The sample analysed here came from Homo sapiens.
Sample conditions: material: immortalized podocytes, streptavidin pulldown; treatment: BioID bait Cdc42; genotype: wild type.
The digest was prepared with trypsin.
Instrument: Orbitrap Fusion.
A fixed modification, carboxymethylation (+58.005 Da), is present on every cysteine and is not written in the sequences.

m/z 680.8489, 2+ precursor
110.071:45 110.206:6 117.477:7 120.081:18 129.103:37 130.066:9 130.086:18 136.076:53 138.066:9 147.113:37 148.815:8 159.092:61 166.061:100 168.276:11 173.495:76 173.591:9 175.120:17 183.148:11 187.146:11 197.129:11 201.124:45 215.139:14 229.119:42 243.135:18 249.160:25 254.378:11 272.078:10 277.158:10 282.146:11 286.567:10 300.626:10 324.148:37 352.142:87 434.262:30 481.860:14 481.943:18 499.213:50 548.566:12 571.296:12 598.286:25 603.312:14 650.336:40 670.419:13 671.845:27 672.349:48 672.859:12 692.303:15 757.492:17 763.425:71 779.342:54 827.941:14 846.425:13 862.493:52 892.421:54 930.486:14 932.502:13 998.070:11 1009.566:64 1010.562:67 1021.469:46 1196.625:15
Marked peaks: y1 (147.113); y4 (434.262); y6 (650.336); y7 (763.425); y8 (862.493); y9 (1009.566); b1 (166.061); b2 (352.142); b3 (499.213); b4 (598.286); y1-H2O (129.103); y1-NH3 (130.086); a1 (138.066); a2 (324.148); precursor-H2O(2+) (671.845); precursor-NH3(2+) (672.349); internal LT-CO (187.146); internal LT-H2O (197.129); internal SL (201.124); internal LT (215.139); H immonium (110.071); F immonium (120.081); W immonium (159.092); y9+i (1010.562)
Hits: {"[Formyl]-HWFVLTDSSLK": "good, 90%"}
Modifications: formylation on the N-terminus
Formula: C64H93N15O18
Bonds covered: 7 of 10
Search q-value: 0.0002
Species: Homo sapiens